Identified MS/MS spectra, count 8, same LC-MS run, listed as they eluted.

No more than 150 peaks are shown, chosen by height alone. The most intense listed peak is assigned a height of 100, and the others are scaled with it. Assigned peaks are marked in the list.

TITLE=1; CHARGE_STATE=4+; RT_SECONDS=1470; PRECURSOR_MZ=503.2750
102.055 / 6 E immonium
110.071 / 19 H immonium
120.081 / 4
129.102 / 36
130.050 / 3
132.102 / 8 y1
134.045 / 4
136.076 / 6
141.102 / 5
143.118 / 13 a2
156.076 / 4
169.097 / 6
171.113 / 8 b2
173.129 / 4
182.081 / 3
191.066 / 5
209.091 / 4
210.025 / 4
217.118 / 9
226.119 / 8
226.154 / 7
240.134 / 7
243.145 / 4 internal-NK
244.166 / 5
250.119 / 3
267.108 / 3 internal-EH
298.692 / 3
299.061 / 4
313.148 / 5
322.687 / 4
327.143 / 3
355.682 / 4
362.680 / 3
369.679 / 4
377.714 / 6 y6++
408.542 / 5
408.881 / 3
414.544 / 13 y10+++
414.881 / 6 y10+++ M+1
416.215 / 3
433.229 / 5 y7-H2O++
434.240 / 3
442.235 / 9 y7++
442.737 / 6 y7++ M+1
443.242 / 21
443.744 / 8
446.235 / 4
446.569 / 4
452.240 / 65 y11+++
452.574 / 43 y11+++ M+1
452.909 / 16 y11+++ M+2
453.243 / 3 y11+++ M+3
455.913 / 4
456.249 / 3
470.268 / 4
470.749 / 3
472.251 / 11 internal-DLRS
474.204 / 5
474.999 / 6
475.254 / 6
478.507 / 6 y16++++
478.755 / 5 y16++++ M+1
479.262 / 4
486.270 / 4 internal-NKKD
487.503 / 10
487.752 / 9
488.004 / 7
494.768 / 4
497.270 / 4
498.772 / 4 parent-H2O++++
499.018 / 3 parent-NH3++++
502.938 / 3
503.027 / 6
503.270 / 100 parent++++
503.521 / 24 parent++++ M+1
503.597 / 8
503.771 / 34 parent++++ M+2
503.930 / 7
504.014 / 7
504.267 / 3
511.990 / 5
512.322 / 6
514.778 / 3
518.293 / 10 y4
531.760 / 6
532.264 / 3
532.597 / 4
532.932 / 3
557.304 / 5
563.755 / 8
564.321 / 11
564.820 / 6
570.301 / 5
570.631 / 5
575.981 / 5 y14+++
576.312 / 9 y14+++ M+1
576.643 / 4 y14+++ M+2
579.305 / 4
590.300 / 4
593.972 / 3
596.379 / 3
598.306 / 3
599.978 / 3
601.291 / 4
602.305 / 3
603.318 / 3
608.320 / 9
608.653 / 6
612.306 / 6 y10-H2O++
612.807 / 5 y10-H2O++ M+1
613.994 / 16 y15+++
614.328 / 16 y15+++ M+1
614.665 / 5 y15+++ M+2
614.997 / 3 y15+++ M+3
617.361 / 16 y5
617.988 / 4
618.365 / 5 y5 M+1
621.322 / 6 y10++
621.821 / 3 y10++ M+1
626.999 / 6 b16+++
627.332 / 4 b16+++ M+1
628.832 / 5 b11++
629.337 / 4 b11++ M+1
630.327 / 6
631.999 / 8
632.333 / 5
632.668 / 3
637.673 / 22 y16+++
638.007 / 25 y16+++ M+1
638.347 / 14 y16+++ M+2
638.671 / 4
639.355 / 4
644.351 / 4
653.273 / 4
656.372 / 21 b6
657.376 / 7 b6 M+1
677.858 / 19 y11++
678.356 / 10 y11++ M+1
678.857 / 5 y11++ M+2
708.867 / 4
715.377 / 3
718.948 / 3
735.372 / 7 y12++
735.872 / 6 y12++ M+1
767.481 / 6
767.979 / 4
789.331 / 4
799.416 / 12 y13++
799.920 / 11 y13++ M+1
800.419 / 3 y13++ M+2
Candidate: VANKKDLRSDEHVRTEL
Confidence in the match: high, 99%
Competing matches: -
Modified residues: none
Error: +2.7 ppm
Bonds covered: 12 of 16
Organism: Homo sapiens

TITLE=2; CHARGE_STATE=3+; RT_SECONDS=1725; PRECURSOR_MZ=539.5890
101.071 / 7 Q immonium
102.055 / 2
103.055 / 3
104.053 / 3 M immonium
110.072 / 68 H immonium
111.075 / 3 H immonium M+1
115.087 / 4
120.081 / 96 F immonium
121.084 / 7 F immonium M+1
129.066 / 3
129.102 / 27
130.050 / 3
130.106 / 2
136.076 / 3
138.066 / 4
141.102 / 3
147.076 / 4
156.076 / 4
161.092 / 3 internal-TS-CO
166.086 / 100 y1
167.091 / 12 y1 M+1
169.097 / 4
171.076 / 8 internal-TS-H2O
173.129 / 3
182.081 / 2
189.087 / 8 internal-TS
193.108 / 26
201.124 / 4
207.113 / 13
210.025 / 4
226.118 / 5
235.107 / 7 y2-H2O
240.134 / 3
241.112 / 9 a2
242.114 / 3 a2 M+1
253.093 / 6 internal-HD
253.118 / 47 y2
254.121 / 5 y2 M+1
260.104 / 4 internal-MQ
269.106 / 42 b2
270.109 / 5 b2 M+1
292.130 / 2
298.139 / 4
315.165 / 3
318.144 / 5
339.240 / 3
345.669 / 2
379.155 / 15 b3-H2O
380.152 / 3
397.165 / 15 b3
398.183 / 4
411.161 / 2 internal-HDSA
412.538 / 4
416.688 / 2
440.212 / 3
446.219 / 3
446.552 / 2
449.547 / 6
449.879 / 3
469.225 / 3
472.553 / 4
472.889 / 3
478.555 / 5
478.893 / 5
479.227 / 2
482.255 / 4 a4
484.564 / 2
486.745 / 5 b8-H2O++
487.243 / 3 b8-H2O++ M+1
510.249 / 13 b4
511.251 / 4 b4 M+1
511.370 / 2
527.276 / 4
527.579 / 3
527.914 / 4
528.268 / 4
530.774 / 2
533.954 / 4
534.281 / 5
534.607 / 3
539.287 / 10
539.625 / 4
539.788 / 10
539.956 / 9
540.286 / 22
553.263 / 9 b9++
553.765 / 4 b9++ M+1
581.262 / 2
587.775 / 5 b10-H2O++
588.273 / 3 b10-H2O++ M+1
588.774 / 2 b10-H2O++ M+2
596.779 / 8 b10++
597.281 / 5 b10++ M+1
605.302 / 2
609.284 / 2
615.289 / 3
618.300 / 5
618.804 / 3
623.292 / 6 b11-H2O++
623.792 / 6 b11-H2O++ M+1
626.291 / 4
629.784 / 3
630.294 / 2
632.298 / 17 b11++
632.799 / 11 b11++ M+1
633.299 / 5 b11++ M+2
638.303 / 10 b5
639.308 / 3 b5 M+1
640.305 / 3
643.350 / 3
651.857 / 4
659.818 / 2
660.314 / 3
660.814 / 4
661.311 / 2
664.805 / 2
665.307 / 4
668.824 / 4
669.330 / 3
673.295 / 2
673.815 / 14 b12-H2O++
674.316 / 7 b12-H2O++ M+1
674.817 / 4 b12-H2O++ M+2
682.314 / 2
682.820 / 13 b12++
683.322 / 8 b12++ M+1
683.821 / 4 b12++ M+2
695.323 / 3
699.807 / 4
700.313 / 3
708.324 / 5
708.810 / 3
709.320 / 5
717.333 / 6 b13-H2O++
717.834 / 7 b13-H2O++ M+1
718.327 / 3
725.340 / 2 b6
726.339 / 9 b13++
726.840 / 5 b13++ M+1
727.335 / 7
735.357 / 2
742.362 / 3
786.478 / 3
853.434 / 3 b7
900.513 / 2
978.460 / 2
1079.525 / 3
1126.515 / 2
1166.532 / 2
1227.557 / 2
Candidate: HMQLQSKHDSATSF
Confidence in the match: high, 99%
Competing matches: -
Modified residues: none
Error: +2.4 ppm
Bonds covered: 11 of 13
Organism: Homo sapiens

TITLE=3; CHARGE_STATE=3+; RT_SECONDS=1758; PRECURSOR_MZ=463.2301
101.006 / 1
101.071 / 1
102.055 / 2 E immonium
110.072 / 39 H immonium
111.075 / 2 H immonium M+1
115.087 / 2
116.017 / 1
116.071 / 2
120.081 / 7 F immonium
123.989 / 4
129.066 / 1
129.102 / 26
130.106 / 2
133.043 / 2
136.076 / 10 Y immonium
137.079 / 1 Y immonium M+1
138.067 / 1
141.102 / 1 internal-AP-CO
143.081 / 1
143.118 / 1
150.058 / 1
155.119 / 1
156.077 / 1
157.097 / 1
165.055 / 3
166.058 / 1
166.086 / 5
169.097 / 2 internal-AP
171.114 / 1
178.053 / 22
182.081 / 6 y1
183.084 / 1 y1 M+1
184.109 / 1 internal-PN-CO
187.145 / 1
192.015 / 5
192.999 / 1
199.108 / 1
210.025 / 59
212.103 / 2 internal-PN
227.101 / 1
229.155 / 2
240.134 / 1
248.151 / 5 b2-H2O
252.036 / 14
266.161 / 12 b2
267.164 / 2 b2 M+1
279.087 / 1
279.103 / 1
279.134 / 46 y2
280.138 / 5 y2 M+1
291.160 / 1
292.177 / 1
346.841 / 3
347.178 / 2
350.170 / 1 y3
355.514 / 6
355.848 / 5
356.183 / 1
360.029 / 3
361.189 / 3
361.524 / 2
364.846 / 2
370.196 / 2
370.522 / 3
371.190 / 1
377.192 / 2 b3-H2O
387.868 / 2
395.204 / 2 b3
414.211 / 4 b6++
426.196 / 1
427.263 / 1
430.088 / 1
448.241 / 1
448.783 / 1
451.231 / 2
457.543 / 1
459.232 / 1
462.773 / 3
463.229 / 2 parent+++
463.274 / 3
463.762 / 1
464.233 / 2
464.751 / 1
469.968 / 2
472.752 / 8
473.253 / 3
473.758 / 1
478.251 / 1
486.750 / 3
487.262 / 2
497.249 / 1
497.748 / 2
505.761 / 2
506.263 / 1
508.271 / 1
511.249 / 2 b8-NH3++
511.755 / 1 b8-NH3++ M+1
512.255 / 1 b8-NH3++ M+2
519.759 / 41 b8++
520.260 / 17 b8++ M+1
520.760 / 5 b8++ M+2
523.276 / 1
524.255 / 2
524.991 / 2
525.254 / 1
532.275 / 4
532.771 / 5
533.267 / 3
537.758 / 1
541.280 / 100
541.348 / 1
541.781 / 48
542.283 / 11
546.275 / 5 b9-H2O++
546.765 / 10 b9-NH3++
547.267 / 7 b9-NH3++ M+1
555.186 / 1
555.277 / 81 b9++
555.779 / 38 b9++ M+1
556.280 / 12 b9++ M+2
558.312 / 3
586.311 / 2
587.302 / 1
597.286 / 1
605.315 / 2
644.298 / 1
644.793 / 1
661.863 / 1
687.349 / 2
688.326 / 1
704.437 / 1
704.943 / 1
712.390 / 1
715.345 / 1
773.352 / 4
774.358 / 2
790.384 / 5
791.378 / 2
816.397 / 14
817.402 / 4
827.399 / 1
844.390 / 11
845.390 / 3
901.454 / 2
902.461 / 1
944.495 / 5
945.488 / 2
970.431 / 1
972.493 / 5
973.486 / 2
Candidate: HKEEFRPNAPY
Confidence in the match: high, 99%
Competing matches: -
Modified residues: none
Error: +0.3 ppm
Bonds covered: 6 of 10
Organism: Homo sapiens

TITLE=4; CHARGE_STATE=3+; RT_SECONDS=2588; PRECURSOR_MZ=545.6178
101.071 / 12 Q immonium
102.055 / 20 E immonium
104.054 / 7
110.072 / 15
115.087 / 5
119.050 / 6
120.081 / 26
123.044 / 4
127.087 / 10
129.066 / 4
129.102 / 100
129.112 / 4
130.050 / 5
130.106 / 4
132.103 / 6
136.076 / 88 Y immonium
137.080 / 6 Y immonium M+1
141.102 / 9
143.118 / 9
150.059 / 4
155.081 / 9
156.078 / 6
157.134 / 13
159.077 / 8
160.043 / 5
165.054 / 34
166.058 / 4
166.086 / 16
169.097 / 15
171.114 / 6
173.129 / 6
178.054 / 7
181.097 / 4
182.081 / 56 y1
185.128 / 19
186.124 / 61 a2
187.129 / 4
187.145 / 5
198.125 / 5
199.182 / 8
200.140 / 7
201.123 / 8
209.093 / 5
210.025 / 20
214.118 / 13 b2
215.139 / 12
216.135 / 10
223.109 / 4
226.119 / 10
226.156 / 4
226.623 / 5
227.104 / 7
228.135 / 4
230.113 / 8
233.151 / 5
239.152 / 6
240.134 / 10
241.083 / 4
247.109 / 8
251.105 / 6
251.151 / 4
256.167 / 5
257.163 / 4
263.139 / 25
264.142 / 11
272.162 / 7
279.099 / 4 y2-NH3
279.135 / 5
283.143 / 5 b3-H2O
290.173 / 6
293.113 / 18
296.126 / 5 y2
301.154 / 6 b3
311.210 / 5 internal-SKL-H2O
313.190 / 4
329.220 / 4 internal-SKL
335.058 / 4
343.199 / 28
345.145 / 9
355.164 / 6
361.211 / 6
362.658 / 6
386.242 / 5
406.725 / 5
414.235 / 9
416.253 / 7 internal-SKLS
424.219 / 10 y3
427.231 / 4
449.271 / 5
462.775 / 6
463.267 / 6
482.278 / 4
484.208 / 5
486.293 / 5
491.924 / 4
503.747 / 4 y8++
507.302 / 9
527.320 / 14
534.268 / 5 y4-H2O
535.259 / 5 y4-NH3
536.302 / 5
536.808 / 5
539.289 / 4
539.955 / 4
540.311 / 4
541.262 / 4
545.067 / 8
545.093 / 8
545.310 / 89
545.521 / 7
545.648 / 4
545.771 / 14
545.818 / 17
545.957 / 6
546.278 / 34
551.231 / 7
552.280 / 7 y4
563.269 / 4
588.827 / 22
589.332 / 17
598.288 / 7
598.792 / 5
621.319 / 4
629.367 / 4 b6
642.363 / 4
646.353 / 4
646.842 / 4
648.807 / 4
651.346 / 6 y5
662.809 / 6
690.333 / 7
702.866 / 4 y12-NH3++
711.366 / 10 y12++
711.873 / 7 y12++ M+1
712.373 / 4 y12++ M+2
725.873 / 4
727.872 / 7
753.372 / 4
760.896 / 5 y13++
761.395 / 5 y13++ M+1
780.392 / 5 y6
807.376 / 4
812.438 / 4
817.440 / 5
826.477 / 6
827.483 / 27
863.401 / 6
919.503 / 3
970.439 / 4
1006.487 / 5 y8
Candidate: NVSKLSPEEVQKNY
Confidence in the match: high, 99%
Competing matches: -
Modified residues: none
Error: +0.3 ppm
Bonds covered: 10 of 13

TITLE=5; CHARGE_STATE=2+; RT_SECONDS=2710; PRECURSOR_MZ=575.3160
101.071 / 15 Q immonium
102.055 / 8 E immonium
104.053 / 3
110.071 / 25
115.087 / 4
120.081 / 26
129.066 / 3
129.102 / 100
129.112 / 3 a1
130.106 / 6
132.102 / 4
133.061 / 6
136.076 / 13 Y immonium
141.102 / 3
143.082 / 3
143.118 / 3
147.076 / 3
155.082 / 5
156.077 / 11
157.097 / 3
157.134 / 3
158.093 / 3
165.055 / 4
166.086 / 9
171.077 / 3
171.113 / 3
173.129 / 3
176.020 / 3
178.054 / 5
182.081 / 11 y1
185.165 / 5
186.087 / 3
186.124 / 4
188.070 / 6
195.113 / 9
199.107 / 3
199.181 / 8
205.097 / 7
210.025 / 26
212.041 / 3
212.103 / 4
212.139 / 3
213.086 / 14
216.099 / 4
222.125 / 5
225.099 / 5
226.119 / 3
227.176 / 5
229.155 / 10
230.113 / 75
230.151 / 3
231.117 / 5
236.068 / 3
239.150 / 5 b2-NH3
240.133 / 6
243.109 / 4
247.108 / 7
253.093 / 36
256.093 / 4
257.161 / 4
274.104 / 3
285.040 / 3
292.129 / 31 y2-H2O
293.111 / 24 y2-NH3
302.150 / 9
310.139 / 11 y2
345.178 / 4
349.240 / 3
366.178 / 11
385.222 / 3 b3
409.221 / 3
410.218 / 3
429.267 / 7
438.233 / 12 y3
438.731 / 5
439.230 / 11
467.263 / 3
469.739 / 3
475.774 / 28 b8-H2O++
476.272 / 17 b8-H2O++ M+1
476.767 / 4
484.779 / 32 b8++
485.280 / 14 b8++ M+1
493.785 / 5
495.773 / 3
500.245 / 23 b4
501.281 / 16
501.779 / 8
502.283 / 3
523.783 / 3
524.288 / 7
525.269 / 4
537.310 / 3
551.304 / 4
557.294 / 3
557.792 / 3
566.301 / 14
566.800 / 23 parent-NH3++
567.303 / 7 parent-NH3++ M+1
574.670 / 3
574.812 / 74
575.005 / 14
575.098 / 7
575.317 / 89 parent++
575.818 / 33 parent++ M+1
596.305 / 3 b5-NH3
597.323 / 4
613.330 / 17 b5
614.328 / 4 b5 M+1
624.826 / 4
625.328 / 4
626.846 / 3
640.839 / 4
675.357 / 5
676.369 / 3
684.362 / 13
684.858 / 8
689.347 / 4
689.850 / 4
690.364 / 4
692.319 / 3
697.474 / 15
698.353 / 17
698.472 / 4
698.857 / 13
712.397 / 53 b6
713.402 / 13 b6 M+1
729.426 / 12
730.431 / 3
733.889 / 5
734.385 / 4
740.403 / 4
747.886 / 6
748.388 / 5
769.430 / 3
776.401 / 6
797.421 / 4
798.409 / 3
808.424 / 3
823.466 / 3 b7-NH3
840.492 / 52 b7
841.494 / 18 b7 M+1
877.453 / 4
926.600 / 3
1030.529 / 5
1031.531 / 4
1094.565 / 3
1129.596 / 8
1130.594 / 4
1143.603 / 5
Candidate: RVEDLVKQY
Confidence in the match: high, 98%
Competing matches: -
Modified residues: none
Error: -1.3 ppm
Bonds covered: 6 of 8
Organism: Homo sapiens

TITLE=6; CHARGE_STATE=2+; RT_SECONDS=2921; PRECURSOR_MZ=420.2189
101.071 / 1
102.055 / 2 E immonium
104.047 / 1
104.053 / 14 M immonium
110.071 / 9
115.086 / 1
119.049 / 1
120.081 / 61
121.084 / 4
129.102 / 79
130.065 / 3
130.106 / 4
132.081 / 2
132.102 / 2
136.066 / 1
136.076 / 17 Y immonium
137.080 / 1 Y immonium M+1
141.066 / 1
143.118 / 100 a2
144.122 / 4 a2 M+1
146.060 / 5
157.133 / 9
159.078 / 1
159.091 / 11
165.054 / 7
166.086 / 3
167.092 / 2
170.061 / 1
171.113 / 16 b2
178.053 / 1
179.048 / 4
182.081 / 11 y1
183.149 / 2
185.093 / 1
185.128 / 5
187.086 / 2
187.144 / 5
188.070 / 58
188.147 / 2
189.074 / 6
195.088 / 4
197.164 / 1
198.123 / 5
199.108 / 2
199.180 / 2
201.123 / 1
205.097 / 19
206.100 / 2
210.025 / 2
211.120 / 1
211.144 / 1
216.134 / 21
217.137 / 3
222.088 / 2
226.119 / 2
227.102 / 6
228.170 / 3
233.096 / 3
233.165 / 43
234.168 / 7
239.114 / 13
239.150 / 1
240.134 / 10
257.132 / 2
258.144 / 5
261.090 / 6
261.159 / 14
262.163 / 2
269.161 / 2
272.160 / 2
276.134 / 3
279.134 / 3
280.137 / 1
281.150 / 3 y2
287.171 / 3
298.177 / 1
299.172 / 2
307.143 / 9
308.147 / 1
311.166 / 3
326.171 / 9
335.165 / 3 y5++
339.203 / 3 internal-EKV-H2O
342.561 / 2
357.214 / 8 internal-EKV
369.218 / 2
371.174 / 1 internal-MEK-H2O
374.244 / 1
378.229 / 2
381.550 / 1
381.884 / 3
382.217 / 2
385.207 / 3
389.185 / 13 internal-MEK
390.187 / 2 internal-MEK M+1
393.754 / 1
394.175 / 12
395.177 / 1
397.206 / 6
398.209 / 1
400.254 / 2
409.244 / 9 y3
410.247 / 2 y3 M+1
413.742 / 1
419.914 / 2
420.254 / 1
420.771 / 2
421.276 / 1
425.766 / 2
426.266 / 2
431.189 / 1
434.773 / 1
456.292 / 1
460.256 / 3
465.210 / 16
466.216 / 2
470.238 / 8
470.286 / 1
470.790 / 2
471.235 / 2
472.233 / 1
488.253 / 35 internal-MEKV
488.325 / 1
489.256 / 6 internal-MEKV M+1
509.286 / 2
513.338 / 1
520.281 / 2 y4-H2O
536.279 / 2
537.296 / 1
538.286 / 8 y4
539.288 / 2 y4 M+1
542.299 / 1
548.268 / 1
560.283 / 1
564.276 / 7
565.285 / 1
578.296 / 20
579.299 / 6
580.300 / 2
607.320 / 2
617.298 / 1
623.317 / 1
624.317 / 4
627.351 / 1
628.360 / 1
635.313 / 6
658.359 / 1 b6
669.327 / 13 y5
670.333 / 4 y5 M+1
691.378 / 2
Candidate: GIMEKVY
Confidence in the match: high, 99%
Competing matches: -
Modified residues: none
Error: -3.1 ppm
Bonds covered: 5 of 6
Organism: Homo sapiens

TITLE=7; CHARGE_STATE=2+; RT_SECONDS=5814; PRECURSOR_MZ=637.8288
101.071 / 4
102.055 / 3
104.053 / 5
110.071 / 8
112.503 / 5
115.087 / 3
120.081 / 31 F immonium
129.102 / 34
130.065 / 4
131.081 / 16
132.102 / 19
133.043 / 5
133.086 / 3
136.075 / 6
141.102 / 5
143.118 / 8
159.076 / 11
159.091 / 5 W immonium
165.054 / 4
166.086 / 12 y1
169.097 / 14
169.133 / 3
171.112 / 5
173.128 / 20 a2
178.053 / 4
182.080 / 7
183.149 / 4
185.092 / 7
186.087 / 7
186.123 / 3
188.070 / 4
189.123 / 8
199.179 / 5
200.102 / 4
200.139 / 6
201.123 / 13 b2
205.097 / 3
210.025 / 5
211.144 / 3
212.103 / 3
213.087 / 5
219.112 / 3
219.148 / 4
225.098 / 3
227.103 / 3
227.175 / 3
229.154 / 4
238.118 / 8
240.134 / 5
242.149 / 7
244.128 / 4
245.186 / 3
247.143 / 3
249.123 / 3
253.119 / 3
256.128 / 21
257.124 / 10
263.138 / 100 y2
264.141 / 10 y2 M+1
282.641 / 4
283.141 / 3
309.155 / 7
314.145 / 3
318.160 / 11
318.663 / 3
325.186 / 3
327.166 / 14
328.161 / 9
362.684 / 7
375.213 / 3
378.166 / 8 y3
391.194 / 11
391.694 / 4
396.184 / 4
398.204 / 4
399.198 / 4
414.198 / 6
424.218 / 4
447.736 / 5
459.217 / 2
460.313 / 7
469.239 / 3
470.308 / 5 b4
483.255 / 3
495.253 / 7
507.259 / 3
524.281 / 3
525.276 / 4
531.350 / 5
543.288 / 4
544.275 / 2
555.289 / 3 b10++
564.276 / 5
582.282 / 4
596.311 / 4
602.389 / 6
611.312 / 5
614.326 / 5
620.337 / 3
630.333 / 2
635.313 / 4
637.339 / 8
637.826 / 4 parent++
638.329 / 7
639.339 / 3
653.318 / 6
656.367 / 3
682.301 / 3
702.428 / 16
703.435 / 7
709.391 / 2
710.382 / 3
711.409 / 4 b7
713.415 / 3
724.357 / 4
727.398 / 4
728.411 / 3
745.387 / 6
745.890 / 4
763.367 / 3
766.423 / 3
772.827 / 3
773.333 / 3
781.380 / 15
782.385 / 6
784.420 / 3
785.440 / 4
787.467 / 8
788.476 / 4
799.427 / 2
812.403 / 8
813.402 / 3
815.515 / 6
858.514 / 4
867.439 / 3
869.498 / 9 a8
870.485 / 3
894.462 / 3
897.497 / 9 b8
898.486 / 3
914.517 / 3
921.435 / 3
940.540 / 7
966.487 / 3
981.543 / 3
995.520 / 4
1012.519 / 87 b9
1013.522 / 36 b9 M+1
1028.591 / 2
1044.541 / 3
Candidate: SLLRGPSWDPF
Confidence in the match: high, 99%
Competing matches: -
Modified residues: none
Error: -1.9 ppm
Bonds covered: 6 of 10
Organism: Homo sapiens

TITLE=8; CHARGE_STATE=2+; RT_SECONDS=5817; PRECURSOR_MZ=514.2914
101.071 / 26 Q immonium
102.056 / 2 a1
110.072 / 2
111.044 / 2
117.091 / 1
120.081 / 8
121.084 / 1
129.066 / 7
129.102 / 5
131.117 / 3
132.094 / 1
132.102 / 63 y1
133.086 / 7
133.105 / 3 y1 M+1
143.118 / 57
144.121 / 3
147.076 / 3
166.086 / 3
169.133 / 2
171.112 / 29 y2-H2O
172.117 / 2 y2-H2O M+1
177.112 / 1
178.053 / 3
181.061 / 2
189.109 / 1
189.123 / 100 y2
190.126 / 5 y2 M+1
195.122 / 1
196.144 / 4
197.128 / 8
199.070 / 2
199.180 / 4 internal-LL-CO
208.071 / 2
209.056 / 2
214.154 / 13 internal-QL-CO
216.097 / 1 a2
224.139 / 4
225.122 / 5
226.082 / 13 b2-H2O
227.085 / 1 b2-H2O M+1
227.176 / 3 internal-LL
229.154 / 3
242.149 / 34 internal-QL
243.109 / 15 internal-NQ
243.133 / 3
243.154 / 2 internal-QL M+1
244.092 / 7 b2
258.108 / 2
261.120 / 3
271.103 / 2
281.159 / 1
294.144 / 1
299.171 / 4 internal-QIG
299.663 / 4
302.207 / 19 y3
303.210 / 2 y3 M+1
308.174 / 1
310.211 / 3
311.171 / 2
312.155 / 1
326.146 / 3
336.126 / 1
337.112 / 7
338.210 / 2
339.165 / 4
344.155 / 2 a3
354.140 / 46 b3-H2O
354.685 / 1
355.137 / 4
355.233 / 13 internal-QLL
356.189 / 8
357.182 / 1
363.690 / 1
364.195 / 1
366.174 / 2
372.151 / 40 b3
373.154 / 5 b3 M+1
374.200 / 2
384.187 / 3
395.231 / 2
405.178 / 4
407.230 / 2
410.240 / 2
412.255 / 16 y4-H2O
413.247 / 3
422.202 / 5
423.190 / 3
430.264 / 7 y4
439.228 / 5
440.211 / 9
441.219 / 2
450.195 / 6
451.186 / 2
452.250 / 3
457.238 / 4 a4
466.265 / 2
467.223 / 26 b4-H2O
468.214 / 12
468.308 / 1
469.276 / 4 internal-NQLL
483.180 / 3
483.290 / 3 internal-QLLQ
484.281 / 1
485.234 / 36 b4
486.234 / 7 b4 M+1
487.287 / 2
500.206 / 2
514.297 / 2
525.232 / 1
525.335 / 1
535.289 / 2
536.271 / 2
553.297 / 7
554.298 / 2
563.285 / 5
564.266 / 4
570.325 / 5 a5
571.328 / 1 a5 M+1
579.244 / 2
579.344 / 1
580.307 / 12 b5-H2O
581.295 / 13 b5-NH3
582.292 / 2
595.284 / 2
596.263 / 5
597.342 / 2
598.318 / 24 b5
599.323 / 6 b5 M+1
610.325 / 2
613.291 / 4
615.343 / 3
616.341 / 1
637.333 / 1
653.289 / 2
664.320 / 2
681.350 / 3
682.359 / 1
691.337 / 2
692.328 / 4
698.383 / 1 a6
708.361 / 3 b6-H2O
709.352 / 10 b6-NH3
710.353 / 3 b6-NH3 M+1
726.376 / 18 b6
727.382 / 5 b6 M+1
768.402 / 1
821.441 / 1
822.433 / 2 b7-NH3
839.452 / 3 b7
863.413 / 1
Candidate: ENQLLQIGL
Confidence in the match: high, 99%
Competing matches: -
Modified residues: none
Error: -2.6 ppm
Bonds covered: 7 of 8
Organism: Homo sapiens

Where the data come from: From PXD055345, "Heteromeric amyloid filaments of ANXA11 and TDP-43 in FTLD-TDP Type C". The biological source of the sample is Homo sapiens. Conditions of this sample: material: prefrontal cortex, sarkosyl-insoluble filament extract; clinical group: FTLD-TDP type C; extract: sarkosyl-insoluble, chymotrypsin digest; fraction: 2. Proteolysis: chymotrypsin. The instrument in this experiment was Q Exactive Plus; ions were fragmented by HCD.